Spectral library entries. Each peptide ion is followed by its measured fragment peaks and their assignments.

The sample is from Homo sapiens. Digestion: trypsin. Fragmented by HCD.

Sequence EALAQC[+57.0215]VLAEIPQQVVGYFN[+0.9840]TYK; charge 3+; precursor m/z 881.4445
102.055   16.1 (a1);
115.087   17.7;
120.081   20.9 (immonium F);
129.408   11.9;
131.118   10.8;
144.053   12.2;
144.914   11.2;
196.070   12.2;
204.833   12.4;
226.118   81.9 (int. PQ);
243.143   25.0;
296.474   12.1;
310.176   27.8 (y2);
311.210   12.2;
314.168   14.9 (b3);
354.176   96.6 (int. PQQ);
411.223   47.1 (y3);
453.240   58.3 (int. PQQV);
526.250   47.6 (y4);
552.308   18.0 (int. PQQVV);
633.440   13.3;
673.312   59.0 (y5);
681.386   12.7;
714.341   23.3 (y12-NH3²⁺);
722.855   61.7 (y12²⁺);
723.349   79.8;
772.367   57.7 (b7);
837.374   14.2;
885.449   44.0 (b8);
893.400   100.0 (y7);
956.478   18.0 (b9);
992.466   95.9 (y8);
1085.522   74.8 (b10);
1091.538   27.1 (y9);
1198.594   24.0 (b11);
1219.594   27.2 (y10);
1444.687   58.0 (y12);
1446.685   17.8;
2602.320   19.8
Confidence: confident, 98%

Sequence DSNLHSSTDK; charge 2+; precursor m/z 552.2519
84.045   4.5;
84.082   69.2 (immonium K-NH3);
86.097   13.7 (immonium L/I);
87.056   67.3 (immonium N);
88.040   19.2 (a1);
110.072   82.2 (immonium H);
112.051   4.4;
112.087   10.7;
128.071   3.2;
129.103   60.5 (y1-H2O);
130.050   3.3;
130.086   41.0 (y1-NH3);
133.043   9.8;
136.075   3.0;
147.113   50.7 (y1);
157.062   3.2;
158.092   4.6;
166.062   4.9;
175.072   24.8 (a2);
175.119   27.1;
179.093   3.1;
185.056   8.5 (b2-H2O);
193.108   9.7;
200.139   4.6;
202.083   9.2;
203.067   17.2 (b2);
204.134   2.9;
207.087   10.2;
225.079   4.3;
225.100   4.4;
226.118   8.1;
253.075   27.6;
262.140   16.3 (y2);
270.101   18.9;
280.085   4.4;
281.070   50.2;
289.114   3.3 (a3);
298.098   96.2;
302.985   4.4;
317.110   28.7 (b3);
363.187   4.4 (y3);
417.223   14.3;
418.216   3.3;
429.134   14.6;
430.194   7.8 (b4);
450.221   15.3 (y4);
472.209   4.8;
519.243   3.9 (y5-H2O);
522.233   4.3;
528.203   12.9;
537.252   43.6 (y5);
539.256   8.8 (a5);
546.272   17.7;
558.178   3.0;
567.252   8.7 (b5);
656.301   10.6 (y6-H2O);
674.311   61.7 (y6);
787.402   14.4 (y7);
788.387   3.6;
789.319   3.4;
806.179   4.1;
806.347   100.0;
901.439   3.5 (y8);
957.397   4.9 (b9)
Confidence: confident, 99%

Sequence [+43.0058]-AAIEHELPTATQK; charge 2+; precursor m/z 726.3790
129.102   40.7 (y1-H2O);
130.086   31.7 (y1-NH3);
145.061   11.2;
147.113   51.0 (y1);
175.119   13.4;
186.087   55.3 (b2);
187.144   22.0;
215.139   12.4;
230.113   13.6 (int. TQ);
239.114   13.1 (int. EH-CO);
240.134   100.0;
249.098   13.6 (int. EH-H2O);
257.160   22.2 (y2-H2O);
258.145   64.9 (y2-NH3);
267.109   43.1 (int. EH);
271.176   17.5 (a3);
275.172   16.0 (y2);
299.171   34.6 (b3);
329.182   28.4;
353.181   16.9;
369.176   17.3;
371.193   12.4 (int. PTAT);
376.219   30.0 (y3);
378.141   10.4 (int. EHE-H2O);
380.192   28.3 (int. IEH);
396.150   29.0 (int. EHE);
428.215   10.5 (b4);
446.261   10.1;
447.258   11.9 (y4);
481.241   11.4;
491.224   10.0;
509.235   17.5 (int. IEHE);
512.773   26.5 (y9²⁺);
522.268   10.0;
548.248   10.7;
565.271   21.9 (b5);
596.789   10.2;
622.320   10.1;
627.346   23.8 (y6-H2O);
645.356   89.3 (y6);
651.310   31.3;
677.293   13.5;
694.315   74.4 (b6);
705.376   16.4;
740.437   10.4 (y7-H2O);
758.438   39.0 (y7);
764.391   30.5;
770.392   10.3;
771.392   15.9;
790.377   13.4;
807.398   53.2 (b7);
818.427   10.7;
870.468   12.8;
875.363   11.2;
876.360   16.0;
887.487   23.8 (y8);
941.521   11.4;
1024.542   31.5 (y9);
1034.507   16.7;
1120.540   10.7;
1121.528   32.4;
1135.589   10.9;
1153.581   22.8 (y10);
1192.572   25.2
Confidence: confident, 99%